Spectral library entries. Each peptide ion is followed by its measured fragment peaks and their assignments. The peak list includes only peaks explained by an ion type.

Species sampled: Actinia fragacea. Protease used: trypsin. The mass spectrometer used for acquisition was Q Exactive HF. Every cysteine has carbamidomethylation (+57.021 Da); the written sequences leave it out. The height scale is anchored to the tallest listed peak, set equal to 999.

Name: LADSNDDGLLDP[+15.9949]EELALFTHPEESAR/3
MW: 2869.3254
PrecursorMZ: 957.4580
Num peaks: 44
110.071 79 H immonium
157.133 345 a2
175.118 98 y1
185.128 332 b2
203.065 84 int DS
229.117 70 int LD
300.154 238 b3
317.108 76 int DSN
333.186 76 y3
372.174 71 int EEL
387.185 85 b4
399.221 59 int DGLL
413.193 64 y7^2+
432.134 84 int DSND
462.227 63 y4
593.792 63 y10^2+
599.228 57 b6-17
616.255 76 b6
685.855 72 y12^2+
688.322 999 y6
750.373 102 y13^2+
771.277 73 b8-17
788.298 58 b8
814.894 111 y14^2+
825.380 478 y7
926.427 531 y8
928.948 352 y16^2+
985.492 425 y17^2+
1042.028 80 y18^2+
1070.544 235 y19^2+
1073.496 661 y9
1128.057 177 y20^2+
1129.502 63 b11
1185.571 126 y21^2+
1186.575 509 y10
1242.596 93 y22^2+
1257.618 419 y11
1286.106 64 y23^2+
1343.628 71 y24^2+
1344.123 168 y24^2+ M+1
1370.710 143 y12
1499.746 131 y13
1628.785 82 y14
1856.865 70 y16
Reliability: 90%

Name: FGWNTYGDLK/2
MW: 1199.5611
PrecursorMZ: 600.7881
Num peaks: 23
120.081 790 F immonium
129.102 180 y1-18
130.086 83 y1-17
136.075 150 Y immonium
147.112 172 y1
159.091 999 W immonium
177.101 100 a2
187.086 72 b2-18
201.123 78 int DL-28
205.096 94 b2
216.097 50 int NT
229.117 88 int DL
244.107 89 int GW
260.196 254 y2
336.118 50 int YGD
432.243 126 y4
595.306 188 y5
696.352 185 y6
792.384 61 y7-18
793.368 107 y7-17
810.395 331 y7
996.472 78 y8
1053.494 192 y9
Reliability: 99%

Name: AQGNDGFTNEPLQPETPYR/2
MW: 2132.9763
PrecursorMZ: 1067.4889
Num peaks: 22
175.118 58 y1
183.075 33 b2-17
200.102 86 b2
257.124 39 b3
435.233 193 y3
469.163 37 b5-17
486.189 35 b5
526.189 45 b6-17
536.280 104 y4
673.258 37 b7-17
744.361 37 y6-18
762.374 999 y6
890.426 104 y7
1017.381 86 b10-17
1034.407 88 b10
1100.568 754 y9
1229.609 158 y10
1343.658 159 y11
1354.603 37 b13-18
1444.703 266 y12
1648.778 121 y14
1763.788 61 y15
Reliability: 90%

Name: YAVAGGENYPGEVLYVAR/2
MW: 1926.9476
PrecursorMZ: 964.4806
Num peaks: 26
136.075 115 Y immonium
175.118 130 y1
201.122 66 int EV-28
207.112 103 a2
229.117 59 int EV
235.107 387 b2
244.091 61 int EN
246.154 96 y2
315.128 45 int AGGE
334.174 247 b3
345.223 67 y3
383.191 68 int PGEV
407.153 45 int ENY
508.285 93 y4
621.369 66 y5
720.435 91 y6
745.310 53 b8-17
925.406 47 b9
1003.552 999 y9
1166.613 211 y10
1280.654 249 y11
1409.694 75 y12
1410.700 88 y12 M+1
1466.709 135 y13
1523.740 335 y14
1594.770 180 y15
Reliability: 99%

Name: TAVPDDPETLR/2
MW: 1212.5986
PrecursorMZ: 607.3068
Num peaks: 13
102.055 105 E immonium
145.096 272 a2
173.091 833 b2
175.118 153 y1
244.165 54 a3
272.158 109 b3
328.112 139 int PDD
389.249 61 y3
471.727 411 y8^2+
615.343 999 y5
730.368 222 y6
845.395 176 y7
942.447 733 y8
Reliability: 99%

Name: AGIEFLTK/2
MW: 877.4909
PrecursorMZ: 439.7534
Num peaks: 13
101.071 197 a2
102.055 186 E immonium
120.081 999 F immonium
129.065 155 b2
129.102 494 y1-18
130.086 206 y1-17
147.112 400 y1
248.160 201 y2
361.242 97 y3
508.311 171 y4
619.341 96 y5-18
750.432 107 y6
807.458 225 y7
Reliability: 99%